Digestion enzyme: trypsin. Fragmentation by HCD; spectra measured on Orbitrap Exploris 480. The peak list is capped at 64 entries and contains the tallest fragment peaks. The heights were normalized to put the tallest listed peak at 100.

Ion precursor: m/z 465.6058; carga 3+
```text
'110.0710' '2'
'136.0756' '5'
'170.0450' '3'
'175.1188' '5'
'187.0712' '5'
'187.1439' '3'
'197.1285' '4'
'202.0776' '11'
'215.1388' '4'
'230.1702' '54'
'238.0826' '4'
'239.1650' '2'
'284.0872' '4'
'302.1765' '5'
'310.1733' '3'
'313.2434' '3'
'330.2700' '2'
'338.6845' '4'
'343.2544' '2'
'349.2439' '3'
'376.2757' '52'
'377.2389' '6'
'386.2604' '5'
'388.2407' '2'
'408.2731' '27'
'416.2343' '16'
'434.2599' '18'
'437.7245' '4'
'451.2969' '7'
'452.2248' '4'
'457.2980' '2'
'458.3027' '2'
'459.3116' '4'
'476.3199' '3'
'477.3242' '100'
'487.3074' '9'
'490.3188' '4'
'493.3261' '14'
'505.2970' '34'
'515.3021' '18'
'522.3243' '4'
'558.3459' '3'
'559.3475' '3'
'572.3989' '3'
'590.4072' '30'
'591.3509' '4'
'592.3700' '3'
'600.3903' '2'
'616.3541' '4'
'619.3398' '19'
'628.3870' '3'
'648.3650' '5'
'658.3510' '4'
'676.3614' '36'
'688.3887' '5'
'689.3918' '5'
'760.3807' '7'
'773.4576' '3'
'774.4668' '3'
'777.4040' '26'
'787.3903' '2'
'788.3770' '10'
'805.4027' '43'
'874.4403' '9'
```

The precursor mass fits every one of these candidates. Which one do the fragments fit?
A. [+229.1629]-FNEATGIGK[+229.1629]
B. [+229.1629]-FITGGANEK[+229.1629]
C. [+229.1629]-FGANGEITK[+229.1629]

Answer: C, [+229.1629]-FGANGEITK[+229.1629].

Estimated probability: 0.99
Fragment annotation:
376.2757 y1 +K[+229.1629]
477.3242 y2 +T
239.1650 y2++
590.4072 y3 +I
377.2389 b1 +[+229.1629]-F
434.2599 b2 +G
505.2970 b3 +A
619.3398 b4 +N
676.3614 b5 +G
805.4027 b6 +E
459.3116 y2-H2O
572.3989 y3-H2O
658.3510 b5-H2O
787.3903 b6-H2O
788.3770 b6-NH3
349.2439 a1
648.3650 a5
777.4040 a6
187.0712 internal GE
187.1439 internal IT-CO
197.1285 internal IT-H2O
215.1388 internal IT
230.1702 intact tag